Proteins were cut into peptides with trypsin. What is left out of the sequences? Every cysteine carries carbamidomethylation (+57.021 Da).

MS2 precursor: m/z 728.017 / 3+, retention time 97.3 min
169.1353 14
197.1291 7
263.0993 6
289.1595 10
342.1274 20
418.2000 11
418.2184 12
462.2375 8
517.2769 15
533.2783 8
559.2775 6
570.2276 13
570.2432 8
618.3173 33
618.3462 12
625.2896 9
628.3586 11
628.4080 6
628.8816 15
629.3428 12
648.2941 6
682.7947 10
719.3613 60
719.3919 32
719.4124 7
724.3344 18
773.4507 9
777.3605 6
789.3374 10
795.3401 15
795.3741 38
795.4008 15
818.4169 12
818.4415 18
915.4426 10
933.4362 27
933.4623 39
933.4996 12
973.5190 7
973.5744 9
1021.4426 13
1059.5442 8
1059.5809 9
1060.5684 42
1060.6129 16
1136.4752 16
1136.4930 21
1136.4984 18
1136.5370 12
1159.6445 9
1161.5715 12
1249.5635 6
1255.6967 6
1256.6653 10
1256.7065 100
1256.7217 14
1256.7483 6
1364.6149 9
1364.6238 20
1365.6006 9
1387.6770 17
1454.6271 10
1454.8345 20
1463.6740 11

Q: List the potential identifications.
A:
1) FDAKDFAPEDIDVTTVENR, 99%

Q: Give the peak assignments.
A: 289.1595 -> y2+ | 418.2000 -> y3+ | 517.2769 -> y4+ | 618.3173 -> y5+ | 719.3613 -> y6+ | 818.4415 -> y7+ | 933.4623 -> y8+ | 1161.5715 -> y10+ | 1387.6770 -> y12+ | 263.0993 -> b2+ | 462.2375 -> b4+ | 724.3344 -> b6+ | 795.3741 -> b7+ | 1021.4426 -> b9+ | 1136.4930 -> b10+ | 1249.5635 -> b11+ | 625.2896 -> b11++ | 1364.6149 -> b12+ | 682.7947 -> b12++ | 1463.6740 -> b13+ | 915.4426 -> y8-H2O+ | 777.3605 -> b7-H2O+ | 342.1274 -> internal-PED | 570.2432 -> internal-PEDID

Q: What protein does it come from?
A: Major egg antigen (D915_002155, A0A2H1CPB2), residues 282 to 300.

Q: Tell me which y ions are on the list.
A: y2, y3, y4, y5, y6, y7, y8, y10 and y12.